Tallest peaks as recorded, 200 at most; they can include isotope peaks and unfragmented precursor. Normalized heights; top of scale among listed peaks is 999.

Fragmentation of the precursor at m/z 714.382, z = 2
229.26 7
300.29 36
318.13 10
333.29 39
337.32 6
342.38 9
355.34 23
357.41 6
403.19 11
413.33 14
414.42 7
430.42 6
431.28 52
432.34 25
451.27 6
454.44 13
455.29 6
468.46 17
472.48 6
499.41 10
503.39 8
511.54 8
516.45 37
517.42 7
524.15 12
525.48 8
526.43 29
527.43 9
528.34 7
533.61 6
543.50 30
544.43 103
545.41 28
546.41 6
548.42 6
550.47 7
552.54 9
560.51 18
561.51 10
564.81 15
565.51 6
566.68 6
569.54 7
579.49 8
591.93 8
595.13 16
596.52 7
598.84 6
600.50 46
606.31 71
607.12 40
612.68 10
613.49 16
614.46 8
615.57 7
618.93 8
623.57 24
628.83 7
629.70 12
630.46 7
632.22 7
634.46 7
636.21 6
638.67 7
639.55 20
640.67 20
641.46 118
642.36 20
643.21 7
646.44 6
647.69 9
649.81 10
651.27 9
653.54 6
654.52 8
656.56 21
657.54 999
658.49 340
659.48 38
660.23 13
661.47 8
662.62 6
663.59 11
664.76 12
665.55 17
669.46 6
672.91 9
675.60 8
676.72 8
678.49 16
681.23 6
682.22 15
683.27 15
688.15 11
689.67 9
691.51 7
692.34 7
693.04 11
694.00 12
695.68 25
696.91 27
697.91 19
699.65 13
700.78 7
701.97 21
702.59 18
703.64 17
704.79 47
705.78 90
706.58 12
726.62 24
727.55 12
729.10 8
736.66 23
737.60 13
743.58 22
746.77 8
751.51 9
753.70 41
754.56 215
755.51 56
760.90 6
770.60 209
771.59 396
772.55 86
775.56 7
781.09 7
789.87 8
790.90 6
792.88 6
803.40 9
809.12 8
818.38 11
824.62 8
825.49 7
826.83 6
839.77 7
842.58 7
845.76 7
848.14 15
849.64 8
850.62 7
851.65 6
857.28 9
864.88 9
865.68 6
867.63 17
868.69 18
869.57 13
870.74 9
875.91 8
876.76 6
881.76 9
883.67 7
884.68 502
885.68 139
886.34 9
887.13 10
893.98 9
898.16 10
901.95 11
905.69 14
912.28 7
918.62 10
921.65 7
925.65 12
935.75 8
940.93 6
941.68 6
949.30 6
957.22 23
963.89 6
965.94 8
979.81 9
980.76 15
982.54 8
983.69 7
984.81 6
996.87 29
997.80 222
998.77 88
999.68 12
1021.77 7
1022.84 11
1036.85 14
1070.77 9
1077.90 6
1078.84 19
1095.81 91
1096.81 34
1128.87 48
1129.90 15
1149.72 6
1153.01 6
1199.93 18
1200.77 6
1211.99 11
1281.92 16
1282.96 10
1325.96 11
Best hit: LDAMLNIPGAVGEK
Certainty: 0.99
Modified residues: none
Theoretical neutral mass: 1426.7490 Da
Cleavages seen: 8 of 13
Observed mass: 1426.749 Da
Residues whose order the peaks leave open: L1-D2, P8-A10, G12-K14
Labelled peaks:
657.54 y7
884.68 y9
771.59 b7
997.80 y10
754.56 b7-NH3
770.60 y8
885.68 y9 13C
641.46 b6-NH3
544.43 b5
1095.81 b11
705.78 precursor-H2O++
998.77 y10 13C
772.55 b7 13C
755.51 b7-NH3 13C
431.28 b4
1128.87 y11
600.50 y12++
333.29 y3
516.45 a5
300.29 b3
1096.81 b11 13C
543.50 y6-NH3
996.87 b10
526.43 b5-H2O
545.41 b5 13C
743.58 a7
642.36 b6-NH3 13C
1129.90 y11 13C
527.43 b5-H2O 13C

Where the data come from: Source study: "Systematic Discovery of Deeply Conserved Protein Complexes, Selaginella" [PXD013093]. Species of origin: Selaginella moellendorffii. Protein digestion was performed with trypsin. The experiment used Orbitrap Fusion Lumos as its mass spectrometer. Fragment m/z values are accurate only to about 0.5.